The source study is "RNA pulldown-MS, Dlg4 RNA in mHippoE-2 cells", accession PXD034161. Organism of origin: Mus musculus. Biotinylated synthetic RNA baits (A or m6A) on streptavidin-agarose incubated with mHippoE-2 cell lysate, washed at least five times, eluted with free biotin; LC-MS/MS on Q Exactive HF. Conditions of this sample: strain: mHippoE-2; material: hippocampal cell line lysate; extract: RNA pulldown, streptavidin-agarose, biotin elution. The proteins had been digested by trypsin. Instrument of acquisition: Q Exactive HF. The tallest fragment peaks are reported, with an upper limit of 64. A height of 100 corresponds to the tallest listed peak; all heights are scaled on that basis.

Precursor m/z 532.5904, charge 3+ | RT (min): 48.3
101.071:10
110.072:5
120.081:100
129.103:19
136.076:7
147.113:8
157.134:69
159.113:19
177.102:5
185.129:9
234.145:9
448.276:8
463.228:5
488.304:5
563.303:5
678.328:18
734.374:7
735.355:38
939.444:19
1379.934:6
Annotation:
- Q immonium, 101.071
- F immonium, 120.081
- y(1)-H2O, 129.103
- y(1), 147.113
- a(2), 157.134
- b(2), 185.129
- y(2), 234.145
- y(4), 448.276
- y(5), 563.303
- y(6), 678.328
- y(7), 735.355
- y(9), 939.444
Leading candidate: AITDGQAGFGN(deam)DTLSK (0.98)
Calculated mass: 1594.7475 Da | Error: +1.2 ppm | Explained intensity: 84% | Bond coverage: 8 of 15 | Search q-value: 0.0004 | Protein match: YTH domain-containing family protein 3 (Ythdf3, Q8BYK6) | Position in protein: 165-180 | Species: Mus musculus | Observed mass: 1594.749 Da | Stretches of unproven order: A1-I2, T3-A7, G8-F9, T13-L14